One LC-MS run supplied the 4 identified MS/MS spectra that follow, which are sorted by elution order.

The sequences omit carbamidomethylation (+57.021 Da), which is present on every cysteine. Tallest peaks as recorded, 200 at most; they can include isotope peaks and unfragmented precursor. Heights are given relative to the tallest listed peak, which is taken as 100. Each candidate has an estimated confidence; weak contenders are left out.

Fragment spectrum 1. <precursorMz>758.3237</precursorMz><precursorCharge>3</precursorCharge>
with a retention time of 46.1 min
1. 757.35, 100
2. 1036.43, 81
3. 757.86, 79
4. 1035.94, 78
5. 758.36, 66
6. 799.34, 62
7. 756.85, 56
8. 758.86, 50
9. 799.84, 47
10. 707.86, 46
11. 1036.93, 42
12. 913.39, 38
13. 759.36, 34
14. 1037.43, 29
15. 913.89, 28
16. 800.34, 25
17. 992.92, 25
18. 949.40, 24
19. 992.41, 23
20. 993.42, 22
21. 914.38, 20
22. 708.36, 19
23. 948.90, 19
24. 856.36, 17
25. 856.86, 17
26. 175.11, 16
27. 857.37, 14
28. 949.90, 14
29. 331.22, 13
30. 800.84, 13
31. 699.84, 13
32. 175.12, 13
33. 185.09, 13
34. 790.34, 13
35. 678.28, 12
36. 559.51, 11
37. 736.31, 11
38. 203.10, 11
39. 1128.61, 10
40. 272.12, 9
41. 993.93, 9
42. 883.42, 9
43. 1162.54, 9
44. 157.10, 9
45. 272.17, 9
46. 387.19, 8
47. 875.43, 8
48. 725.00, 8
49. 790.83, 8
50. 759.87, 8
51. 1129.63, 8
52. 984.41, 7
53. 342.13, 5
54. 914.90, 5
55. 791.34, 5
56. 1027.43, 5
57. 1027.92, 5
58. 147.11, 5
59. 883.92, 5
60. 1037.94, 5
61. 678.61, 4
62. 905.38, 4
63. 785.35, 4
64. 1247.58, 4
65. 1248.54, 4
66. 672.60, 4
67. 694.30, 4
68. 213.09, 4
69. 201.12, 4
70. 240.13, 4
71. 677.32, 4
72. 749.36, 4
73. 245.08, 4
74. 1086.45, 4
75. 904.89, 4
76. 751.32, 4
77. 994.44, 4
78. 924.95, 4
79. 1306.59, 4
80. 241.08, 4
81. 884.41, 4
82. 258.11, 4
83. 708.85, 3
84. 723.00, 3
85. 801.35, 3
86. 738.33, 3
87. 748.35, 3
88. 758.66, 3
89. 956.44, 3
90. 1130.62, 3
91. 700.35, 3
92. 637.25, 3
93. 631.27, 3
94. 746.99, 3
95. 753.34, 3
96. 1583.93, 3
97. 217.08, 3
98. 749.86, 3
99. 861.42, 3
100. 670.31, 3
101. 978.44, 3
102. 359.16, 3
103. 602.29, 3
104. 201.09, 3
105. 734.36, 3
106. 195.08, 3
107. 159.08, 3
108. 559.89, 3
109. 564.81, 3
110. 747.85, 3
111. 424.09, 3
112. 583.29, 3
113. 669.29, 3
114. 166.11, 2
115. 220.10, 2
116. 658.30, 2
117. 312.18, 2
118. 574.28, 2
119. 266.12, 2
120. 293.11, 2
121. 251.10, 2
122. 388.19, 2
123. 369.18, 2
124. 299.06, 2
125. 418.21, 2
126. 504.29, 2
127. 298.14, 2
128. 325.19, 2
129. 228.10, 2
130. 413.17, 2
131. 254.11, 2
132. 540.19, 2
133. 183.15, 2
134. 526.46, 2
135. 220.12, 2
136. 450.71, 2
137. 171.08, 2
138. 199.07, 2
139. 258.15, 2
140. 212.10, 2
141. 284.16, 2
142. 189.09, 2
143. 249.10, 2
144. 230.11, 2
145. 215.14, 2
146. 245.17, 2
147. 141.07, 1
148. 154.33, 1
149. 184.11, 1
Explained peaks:
y1+ +R	175.12
y2+ +R	331.22
y2++	166.11
y9++	637.25
y12++ +PNL	799.34
y13++ +N	856.36
y14++ +N	913.39
y15++ +A	948.90
y17++ +SS	1035.94
b2+ +TT	203.10
y12-H2O++	790.34
y17-NH3++	1027.43
b2-H2O+	185.09
b3-H2O+	272.12
b4-H2O+	359.16
a2+	175.11
internal SA-H2O	141.07
internal SA	159.08
internal TS-H2O	171.08
internal NP-CO	184.11
internal TS	189.09
internal NP	212.10
internal Q[Deamidated]D-CO	217.08
internal Q[Deamidated]D	245.08
internal YQ[Deamidated]	293.11
internal PNL	325.19
y12++ isotope	799.84
y12++ 2nd isotope	800.34
y12++ 3rd isotope	800.84
y13++ isotope	856.86
y13++ 2nd isotope	857.37
y14++ isotope	913.89
y14++ 2nd isotope	914.38
y15++ isotope	949.40
y15++ 2nd isotope	949.90
y17-NH3++ isotope	1027.92
y17++ isotope	1036.43
y17++ 2nd isotope	1036.93
y17++ 3rd isotope	1037.43
Top candidate: TTSSANNPNLMYQ[Deamidated]DECDRR - 0.95
Protein match: Probable ATP-dependent RNA helicase DDX17 (DDX17, Q92841) | Measured neutral mass: 2271.949 Da | Stretches of unproven order: P8-L10, M11-D17

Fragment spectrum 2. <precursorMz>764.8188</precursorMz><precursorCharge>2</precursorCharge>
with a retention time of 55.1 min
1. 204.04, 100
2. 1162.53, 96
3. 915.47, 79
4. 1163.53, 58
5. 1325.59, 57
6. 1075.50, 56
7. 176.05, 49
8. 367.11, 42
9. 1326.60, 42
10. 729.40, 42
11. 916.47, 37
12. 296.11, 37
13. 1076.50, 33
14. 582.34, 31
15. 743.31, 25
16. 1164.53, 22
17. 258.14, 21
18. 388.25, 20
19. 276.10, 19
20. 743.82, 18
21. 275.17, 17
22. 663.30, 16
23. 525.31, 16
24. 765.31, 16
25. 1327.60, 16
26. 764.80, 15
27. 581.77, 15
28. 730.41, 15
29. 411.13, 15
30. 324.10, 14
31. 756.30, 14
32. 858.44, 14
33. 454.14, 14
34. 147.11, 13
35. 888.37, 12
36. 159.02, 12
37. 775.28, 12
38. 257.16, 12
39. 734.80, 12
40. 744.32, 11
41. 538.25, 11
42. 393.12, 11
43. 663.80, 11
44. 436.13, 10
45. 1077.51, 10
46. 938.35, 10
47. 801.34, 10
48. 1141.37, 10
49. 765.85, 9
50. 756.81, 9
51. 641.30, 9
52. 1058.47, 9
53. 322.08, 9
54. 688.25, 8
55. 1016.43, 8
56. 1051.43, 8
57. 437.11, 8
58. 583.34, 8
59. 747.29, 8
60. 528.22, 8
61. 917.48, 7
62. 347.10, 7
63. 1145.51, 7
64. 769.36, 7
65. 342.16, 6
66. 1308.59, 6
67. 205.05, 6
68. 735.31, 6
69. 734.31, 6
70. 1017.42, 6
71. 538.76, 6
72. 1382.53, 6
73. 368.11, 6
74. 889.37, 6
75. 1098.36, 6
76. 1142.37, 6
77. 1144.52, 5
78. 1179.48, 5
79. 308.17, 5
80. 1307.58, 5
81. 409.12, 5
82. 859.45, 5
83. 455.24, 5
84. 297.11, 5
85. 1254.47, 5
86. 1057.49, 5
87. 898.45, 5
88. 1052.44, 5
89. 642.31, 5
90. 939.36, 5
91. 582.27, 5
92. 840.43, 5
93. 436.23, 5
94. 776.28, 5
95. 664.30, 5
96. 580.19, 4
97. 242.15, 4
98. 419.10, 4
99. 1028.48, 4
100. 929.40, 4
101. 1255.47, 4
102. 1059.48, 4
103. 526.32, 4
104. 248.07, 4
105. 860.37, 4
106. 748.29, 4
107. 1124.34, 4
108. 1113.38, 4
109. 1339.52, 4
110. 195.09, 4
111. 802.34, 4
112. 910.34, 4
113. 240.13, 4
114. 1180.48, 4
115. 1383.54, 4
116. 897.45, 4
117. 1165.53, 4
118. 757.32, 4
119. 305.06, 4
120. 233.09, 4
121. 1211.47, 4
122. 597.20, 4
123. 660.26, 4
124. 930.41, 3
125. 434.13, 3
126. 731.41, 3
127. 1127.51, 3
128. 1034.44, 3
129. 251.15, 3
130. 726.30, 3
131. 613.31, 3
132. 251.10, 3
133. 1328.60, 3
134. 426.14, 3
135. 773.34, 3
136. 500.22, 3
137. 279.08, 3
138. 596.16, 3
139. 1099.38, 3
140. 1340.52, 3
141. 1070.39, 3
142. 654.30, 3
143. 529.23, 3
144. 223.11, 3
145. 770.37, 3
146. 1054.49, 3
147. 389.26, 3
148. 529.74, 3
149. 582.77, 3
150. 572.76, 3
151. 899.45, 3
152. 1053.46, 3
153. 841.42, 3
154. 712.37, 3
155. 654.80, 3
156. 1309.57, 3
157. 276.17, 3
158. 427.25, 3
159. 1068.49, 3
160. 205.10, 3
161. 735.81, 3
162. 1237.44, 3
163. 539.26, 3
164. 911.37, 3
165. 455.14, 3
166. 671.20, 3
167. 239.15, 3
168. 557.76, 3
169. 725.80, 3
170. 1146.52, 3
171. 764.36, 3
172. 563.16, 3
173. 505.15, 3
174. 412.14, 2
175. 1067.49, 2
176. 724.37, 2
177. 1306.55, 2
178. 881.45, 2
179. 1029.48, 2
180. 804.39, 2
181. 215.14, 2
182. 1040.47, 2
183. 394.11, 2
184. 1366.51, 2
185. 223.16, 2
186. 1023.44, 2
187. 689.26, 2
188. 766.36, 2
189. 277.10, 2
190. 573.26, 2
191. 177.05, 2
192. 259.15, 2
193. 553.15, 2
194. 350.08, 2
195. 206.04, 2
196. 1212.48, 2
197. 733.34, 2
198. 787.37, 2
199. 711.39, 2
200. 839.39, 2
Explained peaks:
y1+ +K	147.11
y2+ +Q	275.17
y3+ +I	388.25
y4+ +H	525.31
y5+ +G	582.34
y6+ +F	729.40
y7+ +E	858.44
y8+ +G	915.47
y9+ +C	1075.50
y9++	538.25
y10+ +S	1162.53
y10++	581.77
y11+ +Y	1325.59
y11++	663.30
b1+ +[Carbamyl]-C	204.04
b2+ +Y	367.11
b3+ +S	454.14
b9+	1141.37
b10+ +I	1254.47
b11+ +Q	1382.53
y2-H2O+	257.16
y2-NH3+	258.14
y6-NH3+	712.37
y7-H2O+	840.43
y8-H2O+	897.45
y9-H2O+	1057.49
y9-NH3+	1058.47
y9-NH3++	529.74
y10-H2O+	1144.52
y10-NH3+	1145.51
y10-H2O++	572.76
y11-H2O+	1307.58
y11-H2O++	654.30
b3-H2O+	436.13
b4-H2O+	596.16
a1+	176.05
a3+	426.14
a9+	1113.38
precursor-NH3++	756.30
internal GH	195.09
internal FG	205.10
internal YS-CO	223.11
internal HI-CO	223.16
internal YS-H2O	233.09
internal IQ	242.15
internal SC	248.07
internal YS	251.10
internal HI	251.15
internal GHI	308.17
internal FGH	342.16
internal CGE	347.10
internal YSC-H2O	393.12
internal YSC	411.13
internal SCGE	434.13
internal FGHI	455.24
a1+ isotope	177.05
b1+ isotope	205.05
y2-NH3+ isotope	259.15
y2+ isotope	276.17
b2+ isotope	368.11
y3+ isotope	389.26
internal YSC isotope	412.14
b3+ isotope	455.14
y4+ isotope	526.32
y9++ isotope	538.76
y9++ 2nd isotope	539.26
y10-H2O++ isotope	573.26
y10++ isotope	582.27
y10++ 2nd isotope	582.77
y5+ isotope	583.34
y11-H2O++ isotope	654.80
y11++ isotope	663.80
y11++ 2nd isotope	664.30
y6+ isotope	730.41
y6+ 2nd isotope	731.41
precursor-NH3++ isotope	756.81
y7+ isotope	859.45
y8+ isotope	916.47
y8+ 2nd isotope	917.48
y9-NH3+ isotope	1059.48
y9+ isotope	1076.50
y9+ 2nd isotope	1077.51
b9+ isotope	1142.37
y10-NH3+ isotope	1146.52
y10+ isotope	1163.53
y10+ 2nd isotope	1164.53
y10+ 3rd isotope	1165.53
b10+ isotope	1255.47
y11-H2O+ isotope	1308.59
y11+ isotope	1326.60
y11+ 2nd isotope	1327.60
y11+ 3rd isotope	1328.60
b11+ isotope	1383.54
Top candidate: [Carbamyl]-CYSCGEFGHIQK - 0.99
Protein match: CCHC-type zinc finger nucleic acid binding protein (CNBP, P62633) | Measured neutral mass: 1527.623 Da | Stretches of unproven order: none

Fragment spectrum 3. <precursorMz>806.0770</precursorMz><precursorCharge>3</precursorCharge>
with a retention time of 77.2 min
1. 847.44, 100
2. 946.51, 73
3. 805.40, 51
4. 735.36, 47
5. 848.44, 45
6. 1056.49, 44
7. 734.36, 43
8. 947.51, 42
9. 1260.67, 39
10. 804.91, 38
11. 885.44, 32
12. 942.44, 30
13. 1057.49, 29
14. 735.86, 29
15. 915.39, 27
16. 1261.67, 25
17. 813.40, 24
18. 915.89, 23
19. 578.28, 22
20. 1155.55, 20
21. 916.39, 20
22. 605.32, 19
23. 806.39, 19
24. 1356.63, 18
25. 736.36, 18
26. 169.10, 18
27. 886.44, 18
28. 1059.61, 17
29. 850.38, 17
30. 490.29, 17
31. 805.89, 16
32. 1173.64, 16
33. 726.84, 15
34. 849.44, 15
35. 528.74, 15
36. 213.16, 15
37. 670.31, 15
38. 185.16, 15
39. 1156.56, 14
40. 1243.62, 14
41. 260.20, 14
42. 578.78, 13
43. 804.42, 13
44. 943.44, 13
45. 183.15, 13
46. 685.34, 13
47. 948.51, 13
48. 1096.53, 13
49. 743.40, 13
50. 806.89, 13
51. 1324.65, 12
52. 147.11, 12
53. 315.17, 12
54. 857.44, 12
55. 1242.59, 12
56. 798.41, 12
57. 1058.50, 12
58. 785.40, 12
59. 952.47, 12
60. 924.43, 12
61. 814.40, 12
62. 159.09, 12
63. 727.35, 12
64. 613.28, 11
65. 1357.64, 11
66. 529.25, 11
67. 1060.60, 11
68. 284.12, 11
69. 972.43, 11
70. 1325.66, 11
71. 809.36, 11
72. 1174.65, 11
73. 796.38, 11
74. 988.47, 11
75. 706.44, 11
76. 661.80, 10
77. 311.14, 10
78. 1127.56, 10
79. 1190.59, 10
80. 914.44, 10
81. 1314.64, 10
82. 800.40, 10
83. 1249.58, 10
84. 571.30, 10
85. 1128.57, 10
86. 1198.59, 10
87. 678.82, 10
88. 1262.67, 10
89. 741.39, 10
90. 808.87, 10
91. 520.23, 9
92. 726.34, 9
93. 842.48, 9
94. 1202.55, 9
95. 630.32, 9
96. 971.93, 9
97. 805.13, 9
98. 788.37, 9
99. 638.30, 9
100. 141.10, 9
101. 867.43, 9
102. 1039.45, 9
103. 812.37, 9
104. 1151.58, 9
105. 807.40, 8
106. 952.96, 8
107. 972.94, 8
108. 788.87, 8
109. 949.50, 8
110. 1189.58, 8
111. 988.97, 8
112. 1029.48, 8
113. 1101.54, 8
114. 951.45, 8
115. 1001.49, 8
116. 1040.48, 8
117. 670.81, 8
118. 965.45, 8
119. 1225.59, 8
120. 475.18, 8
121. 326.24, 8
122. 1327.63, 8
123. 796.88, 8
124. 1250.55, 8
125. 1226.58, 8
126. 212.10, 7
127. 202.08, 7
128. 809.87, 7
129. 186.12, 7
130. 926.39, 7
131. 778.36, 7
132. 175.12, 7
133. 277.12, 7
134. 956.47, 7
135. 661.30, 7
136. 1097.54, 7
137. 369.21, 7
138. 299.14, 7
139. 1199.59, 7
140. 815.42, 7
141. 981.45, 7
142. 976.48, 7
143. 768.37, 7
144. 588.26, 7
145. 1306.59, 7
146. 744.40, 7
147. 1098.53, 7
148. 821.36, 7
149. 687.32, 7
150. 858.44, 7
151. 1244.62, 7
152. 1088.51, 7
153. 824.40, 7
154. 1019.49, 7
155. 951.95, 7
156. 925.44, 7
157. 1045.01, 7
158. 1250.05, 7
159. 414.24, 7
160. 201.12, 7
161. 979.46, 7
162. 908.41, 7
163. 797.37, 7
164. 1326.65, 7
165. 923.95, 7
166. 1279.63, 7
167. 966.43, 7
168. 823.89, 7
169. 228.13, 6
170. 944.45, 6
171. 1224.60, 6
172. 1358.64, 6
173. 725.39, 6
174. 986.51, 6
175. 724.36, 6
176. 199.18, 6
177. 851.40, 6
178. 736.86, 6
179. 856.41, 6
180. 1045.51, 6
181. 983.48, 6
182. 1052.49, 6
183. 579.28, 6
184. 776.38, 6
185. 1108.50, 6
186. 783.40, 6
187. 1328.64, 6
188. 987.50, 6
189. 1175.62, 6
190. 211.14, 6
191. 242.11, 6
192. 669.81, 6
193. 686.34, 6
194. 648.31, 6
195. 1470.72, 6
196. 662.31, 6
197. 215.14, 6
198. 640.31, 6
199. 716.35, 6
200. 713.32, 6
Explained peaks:
y1+ +K	147.11
y2+ +L	260.20
y4+ +TE	490.29
y5+ +D	605.32
y6+ +E	734.36
y7+ +I	847.44
y8+ +V	946.51
y9+ +L	1059.61
y10+ +N	1173.64
y11+ +S	1260.67
y17++	987.50
b4+	571.30
b5+ +N	685.34
b6+ +Q	813.40
b7+ +E	942.44
b8+ +N	1056.49
b8++	528.74
b9+ +V	1155.55
b9++	578.28
b10+ +S	1242.59
b11+ +N	1356.63
b11++	678.82
b12++ +L	735.36
y6-H2O+	716.35
y11-NH3+	1243.62
y15-NH3++	857.44
y16-NH3++	914.44
b6-NH3+	796.38
b7-H2O+	924.43
b8-NH3+	1039.45
b8-NH3++	520.23
b10-H2O+	1224.60
b10-NH3++	613.28
b11-H2O++	669.81
b11-NH3++	670.31
b12-H2O++	726.34
b12-NH3++	726.84
b13-NH3++	776.38
a9+	1127.56
internal LV-CO	185.16
internal SN	202.08
internal LV	213.16
internal NL	228.13
internal SNL	315.17
internal LVI	326.24
immonium W	159.09
b8++ isotope	529.25
b9++ isotope	578.78
b9++ 2nd isotope	579.28
b11-NH3++ isotope	670.81
b12-NH3++ isotope	727.35
b12++ isotope	735.86
b12++ 2nd isotope	736.36
b12++ 3rd isotope	736.86
b6+ isotope	814.40
y7+ isotope	848.44
y7+ 2nd isotope	849.44
b7-H2O+ isotope	925.44
b7+ isotope	943.44
y8+ isotope	947.51
y8+ 2nd isotope	948.51
b8+ isotope	1057.49
b8+ 2nd isotope	1058.50
a9+ isotope	1128.57
b9+ isotope	1156.56
y10+ isotope	1174.65
b10-H2O+ isotope	1225.59
y11-NH3+ isotope	1244.62
y11+ isotope	1261.67
y11+ 2nd isotope	1262.67
b11+ isotope	1357.64
b11+ 2nd isotope	1358.64
Top candidate: WRVENQENVSNLVIEDTELK with an M+1 precursor - 0.90
Protein match: Adenylyl cyclase-associated protein 1 (CAP1, Q01518) | Measured neutral mass: 2415.209 Da (M+1 peak) | Stretches of unproven order: W1-V3, T17-E18

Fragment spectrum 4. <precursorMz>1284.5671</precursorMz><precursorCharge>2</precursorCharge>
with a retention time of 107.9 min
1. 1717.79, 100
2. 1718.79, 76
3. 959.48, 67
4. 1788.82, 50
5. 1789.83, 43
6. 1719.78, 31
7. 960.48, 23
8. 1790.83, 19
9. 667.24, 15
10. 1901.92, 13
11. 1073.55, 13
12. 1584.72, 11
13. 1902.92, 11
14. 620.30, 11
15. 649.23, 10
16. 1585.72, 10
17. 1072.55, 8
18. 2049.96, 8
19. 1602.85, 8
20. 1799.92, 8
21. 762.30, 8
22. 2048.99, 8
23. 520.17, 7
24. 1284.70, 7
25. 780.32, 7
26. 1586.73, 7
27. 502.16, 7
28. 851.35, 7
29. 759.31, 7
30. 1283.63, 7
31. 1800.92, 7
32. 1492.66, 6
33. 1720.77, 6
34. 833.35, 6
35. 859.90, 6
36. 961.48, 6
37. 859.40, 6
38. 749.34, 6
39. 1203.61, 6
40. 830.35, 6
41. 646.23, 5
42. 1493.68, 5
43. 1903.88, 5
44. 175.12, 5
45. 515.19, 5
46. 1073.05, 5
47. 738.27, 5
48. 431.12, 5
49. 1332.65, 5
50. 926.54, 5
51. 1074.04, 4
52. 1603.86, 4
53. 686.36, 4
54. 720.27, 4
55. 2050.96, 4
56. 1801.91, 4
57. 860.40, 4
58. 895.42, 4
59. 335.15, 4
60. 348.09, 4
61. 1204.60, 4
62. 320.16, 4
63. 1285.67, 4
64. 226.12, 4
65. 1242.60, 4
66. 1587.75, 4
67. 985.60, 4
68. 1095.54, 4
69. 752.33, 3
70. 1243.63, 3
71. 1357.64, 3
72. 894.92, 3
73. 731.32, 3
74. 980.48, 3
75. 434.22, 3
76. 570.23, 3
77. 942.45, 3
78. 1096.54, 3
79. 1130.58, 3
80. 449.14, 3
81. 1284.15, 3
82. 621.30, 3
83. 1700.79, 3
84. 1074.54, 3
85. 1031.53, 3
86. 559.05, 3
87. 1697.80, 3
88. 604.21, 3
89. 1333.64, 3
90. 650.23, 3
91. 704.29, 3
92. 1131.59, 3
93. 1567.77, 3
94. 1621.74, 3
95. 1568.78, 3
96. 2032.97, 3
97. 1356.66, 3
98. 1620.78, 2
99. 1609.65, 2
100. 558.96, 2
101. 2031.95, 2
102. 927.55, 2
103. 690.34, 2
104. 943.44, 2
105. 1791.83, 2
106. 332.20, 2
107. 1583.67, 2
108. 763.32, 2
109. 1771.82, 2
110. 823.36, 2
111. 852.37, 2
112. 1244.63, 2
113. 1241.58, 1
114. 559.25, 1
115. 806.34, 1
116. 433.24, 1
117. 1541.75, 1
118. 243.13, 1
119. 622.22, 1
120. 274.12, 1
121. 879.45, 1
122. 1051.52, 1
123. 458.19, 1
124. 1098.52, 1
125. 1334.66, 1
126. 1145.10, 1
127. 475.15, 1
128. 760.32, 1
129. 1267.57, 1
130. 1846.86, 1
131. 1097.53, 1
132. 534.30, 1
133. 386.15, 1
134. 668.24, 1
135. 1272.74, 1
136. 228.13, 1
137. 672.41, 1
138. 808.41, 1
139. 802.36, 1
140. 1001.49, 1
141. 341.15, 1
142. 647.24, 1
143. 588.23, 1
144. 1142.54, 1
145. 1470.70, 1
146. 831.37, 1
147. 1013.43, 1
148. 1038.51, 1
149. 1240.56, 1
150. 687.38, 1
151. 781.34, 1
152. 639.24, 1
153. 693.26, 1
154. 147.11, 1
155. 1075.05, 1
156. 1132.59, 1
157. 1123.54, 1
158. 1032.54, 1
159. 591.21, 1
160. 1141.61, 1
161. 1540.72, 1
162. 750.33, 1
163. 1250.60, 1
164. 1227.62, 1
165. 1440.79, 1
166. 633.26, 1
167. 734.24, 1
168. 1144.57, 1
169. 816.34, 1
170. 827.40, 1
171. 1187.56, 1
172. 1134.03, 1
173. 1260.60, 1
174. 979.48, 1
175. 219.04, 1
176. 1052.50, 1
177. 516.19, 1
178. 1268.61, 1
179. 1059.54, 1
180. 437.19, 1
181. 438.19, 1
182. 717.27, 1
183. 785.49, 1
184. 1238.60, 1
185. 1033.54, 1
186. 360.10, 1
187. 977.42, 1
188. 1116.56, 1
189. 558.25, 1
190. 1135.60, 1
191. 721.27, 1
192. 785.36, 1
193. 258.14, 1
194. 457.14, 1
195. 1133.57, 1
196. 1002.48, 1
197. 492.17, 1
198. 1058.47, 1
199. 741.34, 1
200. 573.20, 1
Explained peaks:
y1+ +R	175.12
y2+ +C	335.15
y3+ +V	434.22
y4+ +W	620.30
y5+ +E	749.34
y7+ +PI	959.48
y8+ +I	1072.55
y9+ +M	1203.61
y10+ +E	1332.65
y11+ +C	1492.66
y13+ +PQ	1717.79
y13++	859.40
y14+ +A	1788.82
y14++	894.92
y15+ +I	1901.92
y16+ +F	2048.99
y5-H2O+	731.32
y7-NH3+	942.45
y12-NH3++	802.36
y13-NH3+	1700.79
y14-NH3+	1771.82
y16-NH3+	2031.95
y17-H2O++	1051.52
b10-NH3+	1058.47
internal PQ	226.12
internal IE	243.13
internal TAF	320.16
internal AFI	332.20
internal PQC	386.15
internal TAFI	433.24
internal PQCE	515.19
internal PQCEM	646.23
internal PQCEMI	759.31
internal PQCE isotope	516.19
y4+ isotope	621.30
internal PQCEM isotope	647.24
y13++ isotope	859.90
y13++ 2nd isotope	860.40
y14++ isotope	895.42
y7+ isotope	960.48
y7+ 2nd isotope	961.48
y8+ isotope	1073.55
y8+ 2nd isotope	1074.54
y11+ isotope	1493.68
y13+ isotope	1718.79
y13+ 2nd isotope	1719.78
y14+ isotope	1789.83
y14+ 2nd isotope	1790.83
y14+ 3rd isotope	1791.83
y15+ isotope	1902.92
y16-NH3+ isotope	2032.97
Top candidate: CGETAFIAPQCEMIPIEWVCR with an M+1 precursor - 0.90
Protein match: Bifunctional phosphoribosylaminoimidazole carboxylase/phosphoribosylaminoimidazole succinocarboxamide synthetase (PAICS, P22234) | Measured neutral mass: 2567.120 Da (M+1 peak) | Stretches of unproven order: C1-A5, P9-Q10, P15-I16

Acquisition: The biological material was derived from Homo sapiens. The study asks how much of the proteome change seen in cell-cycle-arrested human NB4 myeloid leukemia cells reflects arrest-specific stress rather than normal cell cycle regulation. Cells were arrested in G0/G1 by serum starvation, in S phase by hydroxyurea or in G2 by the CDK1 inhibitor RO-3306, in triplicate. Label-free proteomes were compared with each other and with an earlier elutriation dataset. Recorded for this sample: strain: NB4; material: cells; medium: RPMI-1640; method: label-free nanoLC-MS/MS, Q Exactive, Top10 HCD. Protease for the digest: trypsin. The technique used to fragment the peptides was HCD.